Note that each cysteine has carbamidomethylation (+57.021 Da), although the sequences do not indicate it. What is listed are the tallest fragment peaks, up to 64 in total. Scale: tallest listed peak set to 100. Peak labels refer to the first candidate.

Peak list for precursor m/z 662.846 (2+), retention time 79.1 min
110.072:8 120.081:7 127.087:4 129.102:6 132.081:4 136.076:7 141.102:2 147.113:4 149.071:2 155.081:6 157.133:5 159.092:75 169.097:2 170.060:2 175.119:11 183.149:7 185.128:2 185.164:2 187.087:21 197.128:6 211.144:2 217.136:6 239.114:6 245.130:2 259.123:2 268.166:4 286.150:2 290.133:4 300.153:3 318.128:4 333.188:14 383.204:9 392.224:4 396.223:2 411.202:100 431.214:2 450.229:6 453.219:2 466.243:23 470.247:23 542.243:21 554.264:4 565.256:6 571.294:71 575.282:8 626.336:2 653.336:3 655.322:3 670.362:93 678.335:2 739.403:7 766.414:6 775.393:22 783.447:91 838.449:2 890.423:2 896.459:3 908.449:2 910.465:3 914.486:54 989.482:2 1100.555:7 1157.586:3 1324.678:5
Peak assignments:
- immonium H, 110.072
- immonium W, 159.092
- y1, 175.119
- a2, 197.128
- internal ML-28, 217.136
- internal TH, 239.114
- internal ML, 245.130
- y5(2+), 286.150
- internal WM-28, 290.133
- internal WM, 318.128
- y3, 333.188
- a3, 383.204
- y7(2+), 392.224
- b3, 411.202
- internal IWM, 431.214
- y4-17, 453.219
- y4, 470.247
- b4, 542.243
- y5-17, 554.264
- y5, 571.294
- y6-17, 653.336
- b5, 655.322
- y6, 670.362
- y7-17, 766.414
- y7, 783.447
- y8, 914.486
- precursor, 1324.678
Putative peptide: (pyro)-QIWMLVTHGTR
P(correct): 0.99
Modifications: cyclisation to pyroglutamate on the N-terminus
Chemical formula: C60H93N17O15S
Matched intensity: 76%
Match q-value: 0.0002
Protein's organism: Apis mellifera
Measured neutral mass: 1323.677 Da
Residues whose order the peaks leave open: Q1-W3, G9-T10
Apparently also in the isolation window: AIAELGIYPAVDPLDSTSR, charge 3, m/z 663.35; its peaks: b2 185.128, y4 450.229, y5 565.256, y7 775.393, y8 890.423, y9 989.482, y11 1157.586

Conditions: The biological source of the sample is Apis mellifera. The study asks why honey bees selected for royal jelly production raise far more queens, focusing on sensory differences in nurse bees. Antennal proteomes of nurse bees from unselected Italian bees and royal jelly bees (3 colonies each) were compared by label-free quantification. Peptides were generated by digestion with trypsin. Note that the instrument was Q Exactive.